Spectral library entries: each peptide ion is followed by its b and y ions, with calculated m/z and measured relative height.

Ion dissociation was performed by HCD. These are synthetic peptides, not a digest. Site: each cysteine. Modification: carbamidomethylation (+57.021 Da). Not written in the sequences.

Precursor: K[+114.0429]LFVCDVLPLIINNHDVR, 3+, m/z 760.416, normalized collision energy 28
[1190.664,999] = y10+
[595.836,709] = y10++
[962.509,490] = y16++
[1089.576,460] = b8+
[867.443,410] = y7+
[274.187,370] = y2+
[976.492,370] = b7+
[754.359,350] = y6+
[356.229,290] = b2+
[980.527,290] = y8+
[503.298,240] = b3+
[839.441,240] = y14++
[888.975,230] = y15++
[877.424,200] = b6+
[602.366,170] = b4+
[652.378,150] = y11++
[1003.530,130] = b16++
[439.215,110] = b6++
[593.818,110] = b9++
[640.316,110] = y5+
[1303.748,110] = y11+
[1093.611,100] = y9+
[1299.713,100] = b10+
[175.119,90] = y1+
[490.767,80] = y8++
[526.273,80] = y4+
[650.360,80] = b10++
[434.225,60] = y7++
[759.425,60] = y13++
[762.397,60] = b5+
[488.750,50] = b7++
[1019.051,50] = y17++
[389.214,40] = y3+
[377.683,30] = y6++
[545.292,30] = b8++
[701.912,30] = y12++
[706.902,30] = b11++

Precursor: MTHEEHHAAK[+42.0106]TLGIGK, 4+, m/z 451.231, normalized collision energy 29
[374.240,999] = y4+
[204.134,749] = y2+
[607.772,410] = b10++
[522.719,220] = b9++
[487.324,210] = y5+
[487.201,200] = b8++
[147.113,180] = y1+
[317.218,160] = y3+
[451.682,130] = b7++
[658.296,110] = b11++
[439.200,100] = b11+++
[588.372,100] = y6+
[765.298,70] = b6+
[405.517,60] = b10+++
[557.625,60] = y15+++
[523.943,50] = y14+++
[902.357,50] = b7+
[973.394,50] = b8+
[233.095,40] = b2+
[244.166,40] = y5++
[370.154,40] = b3+
[1044.432,40] = b9+
[499.197,30] = b4+
[628.240,30] = b5+
[743.349,20] = b13++
[519.309,10] = y10++
[716.881,10] = y13++

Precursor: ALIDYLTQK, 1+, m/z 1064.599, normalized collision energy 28
[376.219,999] = y3+
[576.303,889] = b5+
[652.366,749] = y5+
[489.303,500] = y4+
[767.393,430] = y6+
[413.239,380] = b4+
[689.387,370] = b6+
[790.435,290] = b7+
[880.477,180] = y7+
[275.171,160] = y2+
[185.128,140] = b2+
[918.493,140] = b8+
[298.213,80] = b3+
[147.113,50] = y1+
[993.562,30] = y8+

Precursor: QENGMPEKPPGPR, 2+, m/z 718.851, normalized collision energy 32
[877.489,999] = y8+
[523.299,569] = y5+
[439.248,120] = y8++
[1179.594,120] = y11+
[651.394,110] = y6+
[429.173,90] = b4+
[590.301,80] = y11++
[1065.551,80] = y10+
[258.108,60] = b2+
[175.119,40] = y1+
[560.213,40] = b5+
[426.246,30] = y4+
[654.822,30] = y12++
[1008.530,30] = y9+

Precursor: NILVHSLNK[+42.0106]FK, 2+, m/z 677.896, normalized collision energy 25
[915.505,999] = y7+
[564.332,729] = y9++
[341.218,609] = b3+
[1014.573,500] = y8+
[228.134,460] = b2+
[778.446,410] = y6+
[1127.657,380] = y9+
[458.256,220] = y7++
[440.287,210] = b4+
[577.346,190] = b5+
[507.790,180] = y8++
[578.330,120] = y4+
[691.414,110] = y5+
[1061.610,110] = b9+
[620.874,100] = y10++
[1208.679,90] = b10+
[294.181,80] = y2+
[664.378,80] = b6+
[147.113,70] = y1+
[531.309,70] = b9++
[464.287,40] = y3+
[777.462,40] = b7+
[891.505,30] = b8+

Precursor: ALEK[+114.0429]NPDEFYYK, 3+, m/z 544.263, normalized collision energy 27
[481.219,999] = y7++
[961.430,919] = y7+
[749.350,490] = y5+
[185.128,400] = b2+
[620.308,330] = y4+
[723.830,330] = y10++
[864.377,270] = y6+
[310.176,260] = y2+
[1075.473,260] = y8+
[670.352,210] = b5+
[473.239,200] = y3+
[659.309,200] = y9++
[147.113,130] = y1+
[780.372,110] = y11++
[556.309,100] = b4+
[314.171,50] = b3+
[441.719,30] = b7++
[538.240,30] = y8++
[310.658,20] = y4++
[335.680,20] = b5++
[1011.474,20] = b8+
[1158.543,20] = b9+
[237.123,10] = y3++
[882.432,10] = b7+

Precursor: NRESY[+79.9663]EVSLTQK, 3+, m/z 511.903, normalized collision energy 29
[576.335,999] = y5+
[859.298,809] = b6+
[376.219,300] = y3+
[147.113,220] = y1+
[730.256,220] = b5+
[489.303,210] = y4+
[675.404,180] = y6+
[487.226,160] = b4+
[430.153,150] = b6++
[275.171,100] = y2+
[958.367,70] = b7+
[400.194,60] = b3+
[523.203,60] = b8++
[804.446,60] = y7+
[271.151,40] = b2+
[365.631,40] = b5++